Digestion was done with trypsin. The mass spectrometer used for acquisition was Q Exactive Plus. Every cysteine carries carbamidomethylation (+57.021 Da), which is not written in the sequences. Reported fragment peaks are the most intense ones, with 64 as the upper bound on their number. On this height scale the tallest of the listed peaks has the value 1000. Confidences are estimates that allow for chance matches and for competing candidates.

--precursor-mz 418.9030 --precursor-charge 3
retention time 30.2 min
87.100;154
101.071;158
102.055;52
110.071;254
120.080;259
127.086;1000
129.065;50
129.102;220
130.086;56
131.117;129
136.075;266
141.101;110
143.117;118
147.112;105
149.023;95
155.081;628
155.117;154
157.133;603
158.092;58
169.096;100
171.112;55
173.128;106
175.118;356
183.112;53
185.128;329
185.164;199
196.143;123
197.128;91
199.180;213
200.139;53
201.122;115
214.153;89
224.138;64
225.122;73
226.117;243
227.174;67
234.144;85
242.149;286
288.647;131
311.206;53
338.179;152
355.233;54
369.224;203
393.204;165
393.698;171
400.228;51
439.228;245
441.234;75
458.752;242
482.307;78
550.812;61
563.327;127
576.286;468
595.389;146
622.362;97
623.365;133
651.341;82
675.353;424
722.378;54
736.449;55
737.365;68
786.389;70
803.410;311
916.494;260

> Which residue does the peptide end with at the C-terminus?
Arginine, written R.

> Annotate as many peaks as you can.
| m/z | ion |
|---|---|
| 101.071 | Q immonium |
| 110.071 | H immonium |
| 127.086 | a2 |
| 136.075 | Y immonium |
| 141.101 | int. PA-CO |
| 155.081 | b2 |
| 157.133 | int. AI-CO |
| 158.092 | y1-NH3 |
| 169.096 | int. PA |
| 175.118 | y1 |
| 185.128 | int. AI |
| 199.180 | int. IL-CO |
| 214.153 | int. LQ-CO |
| 226.117 | b3 |
| 227.174 | int. IL |
| 242.149 | int. LQ |
| 288.647 | y4++ |
| 338.179 | y2 |
| 355.233 | int. ILQ |
| 393.204 | y6-H2O++ |
| 393.698 | y6-NH3++ |
| 400.228 | b8-NH3++ |
| 439.228 | y3 |
| 458.752 | y7++ |
| 550.812 | y9++ |
| 576.286 | y4 |
| 675.353 | y5 |
| 786.389 | y6-NH3 |
| 803.410 | y6 |
| 916.494 | y7 |

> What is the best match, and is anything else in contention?
GPAILQVHTYR [99%]

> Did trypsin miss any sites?
No missed sites.

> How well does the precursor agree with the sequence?
The expected m/z is 418.9033, making the error -0.7 ppm.

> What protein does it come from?
Transketolase-like pyrimidine-binding domain-containing protein (PTTT1_LOCUS10508, A0A8J9SH34), residues 282 to 292.

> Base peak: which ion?
The peak at m/z 127.086 comes from a2, that is, the first 2 residues (GP), charge 1+, minus CO.